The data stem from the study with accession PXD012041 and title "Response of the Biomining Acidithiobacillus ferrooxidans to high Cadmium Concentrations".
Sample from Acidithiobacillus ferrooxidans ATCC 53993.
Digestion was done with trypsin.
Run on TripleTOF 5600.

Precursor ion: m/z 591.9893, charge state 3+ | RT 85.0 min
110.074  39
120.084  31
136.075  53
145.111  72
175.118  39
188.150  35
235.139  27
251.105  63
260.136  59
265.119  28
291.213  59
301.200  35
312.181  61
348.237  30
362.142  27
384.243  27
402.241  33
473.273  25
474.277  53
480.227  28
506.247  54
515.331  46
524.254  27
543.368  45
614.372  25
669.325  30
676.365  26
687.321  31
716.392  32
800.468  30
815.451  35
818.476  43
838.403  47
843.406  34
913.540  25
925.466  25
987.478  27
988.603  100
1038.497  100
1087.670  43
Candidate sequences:
  [iTRAQ4plex]-DYTYVGIEELRK[iTRAQ4plex] (99%)
Mods: an iTRAQ 4-plex tag on the N-terminus and an iTRAQ 4-plex tag on K12 | Precursor mass error: -5.2 ppm | Intensity explained: 39% | Backbone bonds with an ion: 7 of 11 | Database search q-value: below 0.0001 | Organism: Acidithiobacillus ferrooxidans | Precursor neutral mass: 1772.946 Da | Residues the ladder does not order: Y2-T3, E8-R11
Fragment annotation: 291.213 (y1) | 818.476 (y5) | 988.603 (y7) | 1087.670 (y8) | 260.136 (b1) | 524.254 (b3) | 687.321 (b4) | 843.406 (b6) | 543.368 (y3-NH3) | 800.468 (y5-H2O) | 506.247 (b3-H2O) | 136.075 (imm Y) | 145.111 (cleaved tag)